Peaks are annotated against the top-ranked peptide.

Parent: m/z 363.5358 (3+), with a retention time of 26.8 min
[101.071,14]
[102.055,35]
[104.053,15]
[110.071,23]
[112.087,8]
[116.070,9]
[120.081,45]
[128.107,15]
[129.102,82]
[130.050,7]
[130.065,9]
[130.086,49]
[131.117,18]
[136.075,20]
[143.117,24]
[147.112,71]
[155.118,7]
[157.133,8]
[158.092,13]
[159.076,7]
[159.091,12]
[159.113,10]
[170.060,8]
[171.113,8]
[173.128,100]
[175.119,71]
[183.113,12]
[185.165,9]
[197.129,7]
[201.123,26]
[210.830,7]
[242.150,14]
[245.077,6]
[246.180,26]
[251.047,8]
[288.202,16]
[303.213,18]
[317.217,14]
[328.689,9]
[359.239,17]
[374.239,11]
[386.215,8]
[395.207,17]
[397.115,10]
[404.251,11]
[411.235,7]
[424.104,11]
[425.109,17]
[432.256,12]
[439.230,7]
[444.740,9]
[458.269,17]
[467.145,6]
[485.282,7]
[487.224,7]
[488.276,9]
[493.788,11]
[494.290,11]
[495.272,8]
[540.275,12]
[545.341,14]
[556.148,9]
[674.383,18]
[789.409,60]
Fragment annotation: y1+ +R (175.119) | y2+ +K (303.213) | y3+ +E (432.256) | y4+ +I (545.341) | y5+ +E (674.383) | y6+ +N[+0.9840] (789.409) | y6++ (395.207) | y7++ +V (444.740) | b2+ +VT (201.123) | y1-NH3+ (158.092) | y5-H2O++ (328.689) | b2-H2O+ (183.113) | a2+ (173.128) | E immonium (102.055) | R-NH3 immonium (112.087)
Top hit: VTVN[+0.9840]EIEKR
Match confidence: almost certain
Chemical formula: C46H81N13O17; Precursor mass error: -1.6 ppm; Explained intensity: 36%; Bonds covered: 7 of 8; Observed mass: 1087.586 Da; Order not shown by the fragments: V1-T2

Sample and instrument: For digestion, trypsin was used. Tandem mass spectra were obtained on Q Exactive HF.